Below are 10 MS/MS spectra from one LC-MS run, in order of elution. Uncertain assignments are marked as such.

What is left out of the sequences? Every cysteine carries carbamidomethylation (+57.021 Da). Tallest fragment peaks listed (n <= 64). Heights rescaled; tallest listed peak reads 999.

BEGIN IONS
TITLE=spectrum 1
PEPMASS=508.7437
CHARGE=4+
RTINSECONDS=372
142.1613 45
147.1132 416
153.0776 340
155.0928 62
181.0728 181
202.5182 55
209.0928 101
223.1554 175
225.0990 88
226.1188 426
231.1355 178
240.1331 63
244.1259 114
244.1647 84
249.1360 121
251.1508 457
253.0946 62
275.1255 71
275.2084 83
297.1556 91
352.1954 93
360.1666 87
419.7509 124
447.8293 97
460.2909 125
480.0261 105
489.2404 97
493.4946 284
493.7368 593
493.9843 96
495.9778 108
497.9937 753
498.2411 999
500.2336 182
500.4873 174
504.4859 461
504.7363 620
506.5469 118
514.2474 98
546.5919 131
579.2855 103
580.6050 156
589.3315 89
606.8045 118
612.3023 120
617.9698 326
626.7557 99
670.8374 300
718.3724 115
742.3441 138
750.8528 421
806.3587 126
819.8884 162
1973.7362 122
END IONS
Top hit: (carb)-HLTHCQSRHNEEANKK
Conf.: 99%
Theoretical neutral mass: 2030.9453 Da; Share of listed intensity explained: 37%; Residues the ladder does not order: L2-T3, S7-N10, A13-N14
Fragment ions: y1 +K = 147.1132, y2 +K = 275.2084, y4 +AN = 460.2909, y5 +E = 589.3315, y6 +E = 718.3724, y6+++ = 240.1331, y10++ = 606.8045, y11++ +Q = 670.8374, y12++ +C = 750.8528, y13+++ +H = 546.5919, y15+++ +LT = 617.9698, b1 +(carb)-H = 181.0728, y12-NH3++ = 742.3441, b4-H2O = 514.2474, a1 = 153.0776, parent-NH3++++ = 504.4859, parent-NH3++++ M+1 = 504.7363

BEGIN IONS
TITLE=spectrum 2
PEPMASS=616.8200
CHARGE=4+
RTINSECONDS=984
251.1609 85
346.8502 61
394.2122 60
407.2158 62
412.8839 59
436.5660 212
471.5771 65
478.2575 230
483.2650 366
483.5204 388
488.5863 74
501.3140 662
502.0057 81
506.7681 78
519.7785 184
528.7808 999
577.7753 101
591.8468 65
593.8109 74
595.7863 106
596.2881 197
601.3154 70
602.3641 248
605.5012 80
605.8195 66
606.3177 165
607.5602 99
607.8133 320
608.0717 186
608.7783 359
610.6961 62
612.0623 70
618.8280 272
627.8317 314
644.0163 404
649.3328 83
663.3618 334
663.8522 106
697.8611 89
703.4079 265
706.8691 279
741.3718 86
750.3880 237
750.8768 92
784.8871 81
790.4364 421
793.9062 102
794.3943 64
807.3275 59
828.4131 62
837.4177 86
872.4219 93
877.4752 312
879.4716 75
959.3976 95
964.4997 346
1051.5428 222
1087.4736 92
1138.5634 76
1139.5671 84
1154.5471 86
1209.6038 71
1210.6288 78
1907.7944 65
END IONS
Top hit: RRSNVSSPATPTASSSSSTTPTRK as its M+1 isotope
Conf.: 90%
Theoretical neutral mass: 2462.2473 Da; Share of listed intensity explained: 58%; Residues the ladder does not order: R1-S7, P8-A9, P11-T12, P21-K24
Fragment ions: y4 = 501.3140, y4++ = 251.1609, y5 +T = 602.3641, y6 +T = 703.4079, y7 +S = 790.4364, y8 +S = 877.4752, y9 +S = 964.4997, y10 +S = 1051.5428, y11 +S = 1138.5634, y12 +A = 1209.6038, b7++ = 394.2122, b9++ +PA = 478.2575, b10++ +T = 528.7808, b12++ +PT = 627.8317, b13++ +A = 663.3618, b14++ +S = 706.8691, b14+++ = 471.5771, b15++ +S = 750.3880, b16++ +S = 793.9062, b17++ +S = 837.4177, b10-H2O++ = 519.7785, b12-H2O++ = 618.8280, b14-H2O++ = 697.8611, b15-H2O++ = 741.3718, b16-H2O++ = 784.8871, b17-H2O++ = 828.4131, b18-NH3++ = 872.4219, parent-H2O++++ = 612.0623, y11 M+1 = 1139.5671

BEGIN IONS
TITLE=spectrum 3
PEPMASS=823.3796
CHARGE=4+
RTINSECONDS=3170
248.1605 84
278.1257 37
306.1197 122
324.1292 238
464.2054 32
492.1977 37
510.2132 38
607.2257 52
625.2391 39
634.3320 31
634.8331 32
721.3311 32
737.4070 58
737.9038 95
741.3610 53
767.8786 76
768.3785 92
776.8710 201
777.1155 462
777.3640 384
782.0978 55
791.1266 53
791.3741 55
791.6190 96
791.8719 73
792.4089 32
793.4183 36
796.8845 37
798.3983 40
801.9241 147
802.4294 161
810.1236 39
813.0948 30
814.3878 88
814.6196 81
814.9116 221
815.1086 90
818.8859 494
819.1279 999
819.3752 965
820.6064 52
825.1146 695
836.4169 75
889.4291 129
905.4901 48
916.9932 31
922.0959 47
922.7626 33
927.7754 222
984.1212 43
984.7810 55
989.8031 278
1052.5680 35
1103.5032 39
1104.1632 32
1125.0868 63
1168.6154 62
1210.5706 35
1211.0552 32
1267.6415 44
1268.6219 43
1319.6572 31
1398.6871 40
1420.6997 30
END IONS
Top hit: EGHWDCSICLVRNEPTVSRCIACQNTK
Conf.: 90%
Theoretical neutral mass: 3289.4849 Da; Share of listed intensity explained: 64%; Residues the ladder does not order: C6-R12, N13-E14, P15-I21, A22-N25, T26-K27
Fragment ions: y2 +TK = 248.1605, y6 = 721.3311, y13++ = 767.8786, y15++ +NE = 889.4291, y23+++ = 927.7754, y24+++ +W = 989.8031, y25++++ +H = 776.8710, y26++++ +G = 791.1266, b3 +EGH = 324.1292, b4 +W = 510.2132, b5 +D = 625.2391, b3-H2O = 306.1197, b4-H2O = 492.1977, b5-H2O = 607.2257, parent-H2O++++ = 818.8859, parent-NH3++++ = 819.1279, y13++ M+1 = 768.3785, y25++++ M+1 = 777.1155, y25++++ M+2 = 777.3640, y26++++ M+1 = 791.3741, y26++++ M+2 = 791.6190, y26++++ M+3 = 791.8719, parent-NH3++++ M+1 = 819.3752

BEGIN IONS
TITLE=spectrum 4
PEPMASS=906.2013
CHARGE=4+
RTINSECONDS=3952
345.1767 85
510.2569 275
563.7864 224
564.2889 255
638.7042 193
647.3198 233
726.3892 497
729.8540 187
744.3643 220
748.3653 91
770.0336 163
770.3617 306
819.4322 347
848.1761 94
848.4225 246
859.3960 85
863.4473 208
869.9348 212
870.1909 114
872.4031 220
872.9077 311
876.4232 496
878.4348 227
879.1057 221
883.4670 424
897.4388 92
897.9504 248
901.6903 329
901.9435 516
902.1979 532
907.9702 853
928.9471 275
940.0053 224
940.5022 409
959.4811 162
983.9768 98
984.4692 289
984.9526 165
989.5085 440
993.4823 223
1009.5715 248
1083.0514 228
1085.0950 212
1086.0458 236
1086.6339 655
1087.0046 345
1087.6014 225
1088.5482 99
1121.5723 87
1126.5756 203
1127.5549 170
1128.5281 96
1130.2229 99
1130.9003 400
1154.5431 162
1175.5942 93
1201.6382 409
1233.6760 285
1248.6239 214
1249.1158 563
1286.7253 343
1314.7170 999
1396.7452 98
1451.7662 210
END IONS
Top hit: LGRVQEFNSGLLHWQLGGGDTTEHIQTHFESK
Conf.: 90%
Theoretical neutral mass: 3620.7760 Da; Share of listed intensity explained: 61%; Residues the ladder does not order: L1-G10, G17-D20, T21-E23, F29-E30, S31-K32
Fragment ions: y4 = 510.2569, y5 +H = 647.3198, y6 +T = 748.3653, y7 +Q = 876.4232, y8 +I = 989.5085, y9 +H = 1126.5756, y9++ = 563.7864, y16++ = 872.4031, y17++ +L = 928.9471, y20++ +HWQ = 1154.5431, y20+++ = 770.0336, b10 = 1088.5482, b11 +L = 1201.6382, b12 +L = 1314.7170, b13 +H = 1451.7662, b13++ = 726.3892, b14++ +W = 819.4322, b15++ +Q = 883.4670, b16++ +L = 940.0053, b20++ = 1083.0514, b23++ +TTE = 1248.6239, b24+++ +H = 878.4348, b30+++ = 1130.2229, y3-H2O = 345.1767, y7-NH3 = 859.3960, y18-H2O++ = 983.9768, y18-NH3++ = 984.4692, b22-NH3++ = 1175.5942, a12 = 1286.7253, parent-NH3++++ = 901.9435, y9++ M+1 = 564.2889, y20+++ M+1 = 770.3617, y16++ M+1 = 872.9077, parent-NH3++++ M+1 = 902.1979, b16++ M+1 = 940.5022, b23++ M+1 = 1249.1158

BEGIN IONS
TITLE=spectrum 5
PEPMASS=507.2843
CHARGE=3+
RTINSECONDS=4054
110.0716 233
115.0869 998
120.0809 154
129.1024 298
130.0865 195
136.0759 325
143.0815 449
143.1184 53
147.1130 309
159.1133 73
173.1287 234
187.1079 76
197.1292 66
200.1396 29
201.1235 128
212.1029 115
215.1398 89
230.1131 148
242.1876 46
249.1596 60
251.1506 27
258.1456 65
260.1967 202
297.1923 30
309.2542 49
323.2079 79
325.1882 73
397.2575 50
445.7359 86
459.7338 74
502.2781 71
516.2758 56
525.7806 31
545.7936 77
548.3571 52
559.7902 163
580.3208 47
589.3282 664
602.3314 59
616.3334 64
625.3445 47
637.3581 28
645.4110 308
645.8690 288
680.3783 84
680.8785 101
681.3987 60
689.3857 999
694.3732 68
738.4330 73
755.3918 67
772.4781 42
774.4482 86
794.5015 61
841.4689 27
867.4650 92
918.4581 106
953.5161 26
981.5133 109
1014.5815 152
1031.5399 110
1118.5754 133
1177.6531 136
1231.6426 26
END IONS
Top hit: (carb)-VSLYGYLRGAHLK
Conf.: 99%
Theoretical neutral mass: 1518.8307 Da; Share of listed intensity explained: 68%; Residues the ladder does not order: G5-Y6, L7-A10
Fragment ions: y1 +K = 147.1130, y2 +L = 260.1967, y3 +H = 397.2575, y7 = 794.5015, y9 +GY = 1014.5815, y10 +Y = 1177.6531, y10++ = 589.3282, y11++ +L = 645.8690, y12++ +S = 689.3857, b1 +(carb)-V = 143.0815, b2 +S = 230.1131, y1-H2O = 129.1024, y1-NH3 = 130.0865, y2-H2O = 242.1876, y11-NH3++ = 637.3581, y12-H2O++ = 680.3783, y12-NH3++ = 680.8785, b2-H2O = 212.1029, b3-H2O = 325.1882, a1 = 115.0869, SL-CO internal = 173.1287, SL internal = 201.1235, HL internal = 251.1506, H immonium = 110.0716, Y immonium = 136.0759

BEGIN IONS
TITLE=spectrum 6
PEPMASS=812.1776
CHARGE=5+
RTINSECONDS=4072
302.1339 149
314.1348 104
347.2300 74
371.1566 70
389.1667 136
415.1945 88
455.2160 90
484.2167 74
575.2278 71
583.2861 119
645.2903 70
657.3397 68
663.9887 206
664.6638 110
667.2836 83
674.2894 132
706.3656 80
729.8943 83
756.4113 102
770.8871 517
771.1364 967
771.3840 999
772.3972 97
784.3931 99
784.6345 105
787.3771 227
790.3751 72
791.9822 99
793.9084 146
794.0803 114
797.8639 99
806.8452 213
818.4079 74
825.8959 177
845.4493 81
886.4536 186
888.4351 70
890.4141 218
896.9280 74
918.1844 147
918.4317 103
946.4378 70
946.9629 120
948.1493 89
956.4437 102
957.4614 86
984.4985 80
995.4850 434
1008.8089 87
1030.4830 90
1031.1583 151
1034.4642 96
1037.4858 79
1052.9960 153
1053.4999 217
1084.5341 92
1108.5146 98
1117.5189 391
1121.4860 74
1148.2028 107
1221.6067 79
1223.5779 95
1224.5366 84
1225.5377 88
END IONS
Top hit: TEASPESMLSPSHGSNPIEDPLEAETQHKFEMSDSLK as its M+1 isotope
Conf.: 90%
Theoretical neutral mass: 4054.8412 Da; Share of listed intensity explained: 34%; Residues the ladder does not order: T1-A3, P5-L9, S10-N16, P17-I18, E25-Q27, F30-D34, S35-K37
Fragment ions: y3 +SLK = 347.2300, y8 = 956.4437, y9 +K = 1084.5341, y10 +H = 1221.6067, y13++ +ETQ = 790.3751, y14++ +A = 825.8959, y15++ +E = 890.4141, y16++ +L = 946.9629, y17++ +P = 995.4850, y17+++ = 663.9887, y18++ +D = 1052.9960, y19++ +E = 1117.5189, y28+++ = 1037.4858, b3 +TEA = 302.1339, b4 +S = 389.1667, b16++ = 806.8452, y19-H2O++ = 1108.5146, b4-H2O = 371.1566, SPE internal = 314.1348, PIED internal = 455.2160, PESMLS internal = 645.2903, y18++ M+1 = 1053.4999

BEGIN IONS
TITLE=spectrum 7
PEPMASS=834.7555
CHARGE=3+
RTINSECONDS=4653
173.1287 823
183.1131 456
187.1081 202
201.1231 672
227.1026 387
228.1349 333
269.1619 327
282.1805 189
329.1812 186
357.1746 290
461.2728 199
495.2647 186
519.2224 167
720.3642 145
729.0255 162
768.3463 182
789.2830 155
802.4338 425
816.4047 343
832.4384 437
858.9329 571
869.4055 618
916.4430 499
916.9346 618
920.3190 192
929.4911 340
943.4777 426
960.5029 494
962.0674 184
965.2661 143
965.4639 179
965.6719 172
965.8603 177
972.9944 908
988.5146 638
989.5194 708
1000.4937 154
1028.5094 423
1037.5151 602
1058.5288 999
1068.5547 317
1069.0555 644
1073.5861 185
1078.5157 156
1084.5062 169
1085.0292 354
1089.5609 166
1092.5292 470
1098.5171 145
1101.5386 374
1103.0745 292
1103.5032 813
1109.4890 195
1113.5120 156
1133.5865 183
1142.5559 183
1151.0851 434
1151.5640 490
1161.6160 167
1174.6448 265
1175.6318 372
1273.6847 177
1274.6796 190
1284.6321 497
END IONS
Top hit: VTVQELDGSFNHTLQIEENSLK as its M+1 isotope
Conf.: 90%
Theoretical neutral mass: 2500.2445 Da; Share of listed intensity explained: 46%; Residues the ladder does not order: V1-T2, G8-H12, I16-E18, N19-K22
Fragment ions: y4 = 461.2728, y7 +IEE = 832.4384, y8 +Q = 960.5029, y9 +L = 1073.5861, y10 +T = 1174.6448, y15++ = 858.9329, y16++ +D = 916.4430, y17++ +L = 972.9944, y18++ +E = 1037.5151, y19++ +Q = 1101.5386, y20++ +V = 1151.0851, b2 +VT = 201.1231, y8-NH3 = 943.4777, y18-H2O++ = 1028.5094, y19-H2O++ = 1092.5292, y20-NH3++ = 1142.5559, b2-H2O = 183.1131, b3-H2O = 282.1805, b10-H2O = 1058.5288, a2 = 173.1287, VQ internal = 228.1349, TVQ internal = 329.1812, VQE internal = 357.1746

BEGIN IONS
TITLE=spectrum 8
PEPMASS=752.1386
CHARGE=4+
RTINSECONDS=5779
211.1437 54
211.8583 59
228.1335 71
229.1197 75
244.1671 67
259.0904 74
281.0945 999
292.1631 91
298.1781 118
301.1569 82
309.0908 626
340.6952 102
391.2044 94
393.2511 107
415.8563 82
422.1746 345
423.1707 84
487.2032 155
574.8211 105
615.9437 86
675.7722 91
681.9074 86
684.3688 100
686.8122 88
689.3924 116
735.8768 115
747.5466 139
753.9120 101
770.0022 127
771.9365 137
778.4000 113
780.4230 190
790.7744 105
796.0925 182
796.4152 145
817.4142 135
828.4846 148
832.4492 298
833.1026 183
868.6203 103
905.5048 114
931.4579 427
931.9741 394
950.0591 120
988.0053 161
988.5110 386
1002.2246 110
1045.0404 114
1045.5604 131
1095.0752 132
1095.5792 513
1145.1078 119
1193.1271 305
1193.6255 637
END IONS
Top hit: CFLAQPVTLLDIYTHWQQTSELGRK as its M+1 isotope
Conf.: 65%
Alternatives: CFLAQ(deam)PVTLLDIYTHWQQTSELGRK (10%); CFLAQPVTLLDIYTHWQ(deam)QTSELGRK (5%); CFLAQPVTLLDIYTHWQQ(deam)TSELGRK (5%)
Fragment ions (best match): y6 = 689.3924, y12++ = 735.8768, y13++ +Y = 817.4142, y15++ +DI = 931.4579, y16++ +L = 988.0053, y18++ +TL = 1095.0752, y20++ +PV = 1193.1271, y16++ M+1 = 988.5110, y18++ M+1 = 1095.5792, y20++ M+1 = 1193.6255

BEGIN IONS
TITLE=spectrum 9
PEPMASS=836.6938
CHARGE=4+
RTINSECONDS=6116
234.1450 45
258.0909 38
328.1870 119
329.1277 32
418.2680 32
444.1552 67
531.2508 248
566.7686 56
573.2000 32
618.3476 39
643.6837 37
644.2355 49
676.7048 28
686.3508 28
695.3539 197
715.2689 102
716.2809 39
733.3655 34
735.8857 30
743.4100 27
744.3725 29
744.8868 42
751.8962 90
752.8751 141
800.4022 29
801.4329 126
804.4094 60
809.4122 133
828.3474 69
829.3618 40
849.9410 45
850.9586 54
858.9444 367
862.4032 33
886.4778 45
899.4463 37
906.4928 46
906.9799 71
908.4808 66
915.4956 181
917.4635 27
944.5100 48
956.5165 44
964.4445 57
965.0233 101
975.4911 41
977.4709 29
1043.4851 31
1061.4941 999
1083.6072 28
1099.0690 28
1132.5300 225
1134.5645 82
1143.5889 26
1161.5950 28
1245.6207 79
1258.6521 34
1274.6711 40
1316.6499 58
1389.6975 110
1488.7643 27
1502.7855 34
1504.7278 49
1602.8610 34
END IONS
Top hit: VLDPASSDFTRLSVLDLVVALAPCADEAAISK
Conf.: 99%
Theoretical neutral mass: 3342.7381 Da; Share of listed intensity explained: 71%; Residues the ladder does not order: V1-D3, P4-S13, E27-A28, A29-I30, S31-K32
Fragment ions: y2 +SK = 234.1450, y4 +AI = 418.2680, y6 +EA = 618.3476, y7 +D = 733.3655, y8 +A = 804.4094, y9 +C = 964.4445, y10 +P = 1061.4941, y10++ = 531.2508, y11 +A = 1132.5300, y11++ = 566.7686, y12 +L = 1245.6207, y13 +A = 1316.6499, b3 +VLD = 328.1870, b13 = 1389.6975, b13++ = 695.3539, b14 +V = 1488.7643, b14++ = 744.8868, b15++ +L = 801.4329, b16++ +D = 858.9444, b17++ +L = 915.4956, b18++ +V = 965.0233, y10-H2O = 1043.4851, b13-H2O++ = 686.3508, b14-H2O++ = 735.8857, b16-H2O++ = 849.9410, b17-H2O++ = 906.4928, b17-NH3++ = 906.9799, b18-NH3++ = 956.5165, PC internal = 258.0909, APC internal = 329.1277, PCAD internal = 444.1552, PCADE internal = 573.2000, PCADEA internal = 644.2355

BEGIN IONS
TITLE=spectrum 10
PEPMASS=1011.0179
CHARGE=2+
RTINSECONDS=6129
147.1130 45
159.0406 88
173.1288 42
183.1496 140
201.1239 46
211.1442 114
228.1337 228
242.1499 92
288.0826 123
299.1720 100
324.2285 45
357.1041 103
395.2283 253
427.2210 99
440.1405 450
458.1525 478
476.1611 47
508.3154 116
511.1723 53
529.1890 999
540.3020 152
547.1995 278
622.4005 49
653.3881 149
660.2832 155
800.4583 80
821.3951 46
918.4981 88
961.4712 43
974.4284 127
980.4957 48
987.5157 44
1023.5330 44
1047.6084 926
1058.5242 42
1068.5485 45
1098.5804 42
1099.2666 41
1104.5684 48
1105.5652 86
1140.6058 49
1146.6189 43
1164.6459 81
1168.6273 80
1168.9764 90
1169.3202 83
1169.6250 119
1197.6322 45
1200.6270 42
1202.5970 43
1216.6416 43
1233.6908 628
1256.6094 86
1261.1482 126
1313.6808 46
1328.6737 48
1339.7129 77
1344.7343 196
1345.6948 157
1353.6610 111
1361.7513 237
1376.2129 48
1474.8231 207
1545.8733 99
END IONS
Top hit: (carb)-DESTALQWPSELLIFTK
Conf.: 99%
Theoretical neutral mass: 2020.0153 Da; Share of listed intensity explained: 62%; Residues the ladder does not order: S3-T4, P9-L13, F15-T16
Fragment ions: y1 +K = 147.1130, y3 +FT = 395.2283, y4 +I = 508.3154, y9 = 1047.6084, y10 +W = 1233.6908, y11 +Q = 1361.7513, y12 +L = 1474.8231, y13 +A = 1545.8733, b1 +(carb)-D = 159.0406, b2 +E = 288.0826, b4 +ST = 476.1611, b5 +A = 547.1995, b6 +L = 660.2832, b8 +QW = 974.4284, y11-NH3 = 1344.7343, b3-H2O = 357.1041, b4-H2O = 458.1525, b5-H2O = 529.1890, LQ internal = 242.1499, PSEL internal = 427.2210, PSELL internal = 540.3020, PSELLI internal = 653.3881

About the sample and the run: Derived from Homo sapiens. The sample: strain: U2OS; treatment: untreated; time: 0 h; extract: His10-SUMO-2 conjugate purification (denaturing). The protein sample was treated with trypsin for digestion. Fragmentation used: HCD.